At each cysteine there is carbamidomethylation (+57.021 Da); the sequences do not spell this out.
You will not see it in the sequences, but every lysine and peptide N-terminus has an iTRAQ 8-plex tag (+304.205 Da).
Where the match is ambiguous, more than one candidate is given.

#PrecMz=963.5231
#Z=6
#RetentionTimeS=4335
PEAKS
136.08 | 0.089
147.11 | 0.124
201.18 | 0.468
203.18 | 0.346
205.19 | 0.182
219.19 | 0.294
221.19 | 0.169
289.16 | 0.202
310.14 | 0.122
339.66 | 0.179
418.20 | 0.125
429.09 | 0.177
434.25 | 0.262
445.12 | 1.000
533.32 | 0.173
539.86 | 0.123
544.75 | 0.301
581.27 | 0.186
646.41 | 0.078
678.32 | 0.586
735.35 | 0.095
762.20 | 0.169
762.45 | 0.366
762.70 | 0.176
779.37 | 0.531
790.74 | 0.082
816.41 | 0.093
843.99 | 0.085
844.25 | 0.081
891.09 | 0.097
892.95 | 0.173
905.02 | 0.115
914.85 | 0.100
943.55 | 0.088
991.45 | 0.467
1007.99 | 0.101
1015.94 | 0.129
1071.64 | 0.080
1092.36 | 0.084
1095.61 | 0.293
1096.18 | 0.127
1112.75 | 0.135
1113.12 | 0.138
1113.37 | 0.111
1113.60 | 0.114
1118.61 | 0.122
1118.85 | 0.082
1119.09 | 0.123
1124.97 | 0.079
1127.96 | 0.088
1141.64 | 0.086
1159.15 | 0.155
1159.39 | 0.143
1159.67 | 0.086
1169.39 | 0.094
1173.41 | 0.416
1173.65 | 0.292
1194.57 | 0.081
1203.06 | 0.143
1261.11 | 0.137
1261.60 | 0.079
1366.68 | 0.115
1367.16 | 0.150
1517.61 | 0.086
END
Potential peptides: unassigned
Neutral mass: 5775.095 Da

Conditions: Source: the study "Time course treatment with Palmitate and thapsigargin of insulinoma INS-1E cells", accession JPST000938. In terms of species, the sample is from Rattus rattus. Conditions of this sample: material: INS-1E insulinoma cells; strain: INS-1E. Proteolysis was carried out with trypsin. The mass spectrometer used was LTQ Orbitrap Velos, with HCD as the fragmentation method.